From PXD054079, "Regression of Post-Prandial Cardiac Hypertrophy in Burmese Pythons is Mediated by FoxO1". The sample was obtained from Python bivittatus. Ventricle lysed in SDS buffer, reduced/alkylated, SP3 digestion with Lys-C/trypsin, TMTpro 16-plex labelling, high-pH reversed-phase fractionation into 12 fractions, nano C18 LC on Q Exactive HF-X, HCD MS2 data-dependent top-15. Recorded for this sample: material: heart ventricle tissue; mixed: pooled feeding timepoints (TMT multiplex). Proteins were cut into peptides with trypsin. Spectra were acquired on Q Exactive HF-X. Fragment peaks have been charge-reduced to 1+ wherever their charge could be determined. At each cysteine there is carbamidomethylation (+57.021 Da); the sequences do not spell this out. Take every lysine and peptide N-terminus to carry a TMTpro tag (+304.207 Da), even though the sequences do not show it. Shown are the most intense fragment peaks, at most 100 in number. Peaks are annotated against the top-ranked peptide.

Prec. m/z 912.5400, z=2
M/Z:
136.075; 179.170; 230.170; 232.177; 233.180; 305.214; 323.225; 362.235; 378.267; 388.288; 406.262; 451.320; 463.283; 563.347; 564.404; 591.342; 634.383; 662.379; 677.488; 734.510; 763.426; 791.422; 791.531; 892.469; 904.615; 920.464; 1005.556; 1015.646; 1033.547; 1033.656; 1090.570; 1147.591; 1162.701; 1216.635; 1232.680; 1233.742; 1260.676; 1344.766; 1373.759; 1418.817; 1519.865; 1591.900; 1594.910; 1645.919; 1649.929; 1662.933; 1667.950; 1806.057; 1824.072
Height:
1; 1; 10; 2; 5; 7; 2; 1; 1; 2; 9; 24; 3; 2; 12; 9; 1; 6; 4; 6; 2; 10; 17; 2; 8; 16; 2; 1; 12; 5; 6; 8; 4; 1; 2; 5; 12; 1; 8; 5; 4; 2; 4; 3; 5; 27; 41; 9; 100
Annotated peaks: 451.32 = y1 | 564.40 = y2 | 677.49 = y3 | 734.51 = y4 | 791.53 = y5 | 904.62 = y6 | 1033.66 = y7 | 1162.70 = y8 | 1233.74 = y9 | 1418.82 = y11 | 406.26 = b1 | 463.28 = b2 | 591.34 = b3 | 662.38 = b4 | 791.42 = b5 | 920.46 = b6 | 1033.55 = b7 | 1090.57 = b8 | 1147.59 = b9 | 1260.68 = b10 | 1373.76 = b11 | 1015.65 = y7-H2O | 1344.77 = y10-NH3 | 378.27 = a1 | 563.35 = a3 | 634.38 = a4 | 763.43 = a5 | 892.47 = a6 | 1005.56 = a7 | 1232.68 = a10 | 1824.07 = parent | 305.21 = cleaved tag
Hits:
1. TGQAEELGGLLK, near certain
Mods: only the fixed ones | Mass error: +0.3 ppm | Intensity explained: 72% | Cleavages seen: 11 of 11 | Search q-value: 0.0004 | Source protein: 26S proteasome non-ATPase regulatory subunit 11 (PSMD11, A0A9F2Q306) | Position in protein: 60-71 | Species: Python bivittatus